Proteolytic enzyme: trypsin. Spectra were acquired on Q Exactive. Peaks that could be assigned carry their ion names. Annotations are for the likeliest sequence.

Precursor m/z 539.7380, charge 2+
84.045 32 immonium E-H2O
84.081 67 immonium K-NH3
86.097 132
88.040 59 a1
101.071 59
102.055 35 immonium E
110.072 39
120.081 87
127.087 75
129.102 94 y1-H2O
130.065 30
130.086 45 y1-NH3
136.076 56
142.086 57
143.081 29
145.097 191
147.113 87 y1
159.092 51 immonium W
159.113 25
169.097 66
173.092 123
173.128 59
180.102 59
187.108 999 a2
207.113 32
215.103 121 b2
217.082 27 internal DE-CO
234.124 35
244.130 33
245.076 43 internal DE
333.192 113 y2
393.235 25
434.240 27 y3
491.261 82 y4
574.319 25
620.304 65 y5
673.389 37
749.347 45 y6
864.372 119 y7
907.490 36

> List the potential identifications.
DVDEEGTWK
Confidence in the match: confident
Probably co-isolated: TAAYVNAIEK, 2+, precursor 540.29. Ions: 173.092 = b2 | 244.130 = b3 | 574.319 = y5 | 673.389 = y6 | 907.490 = y8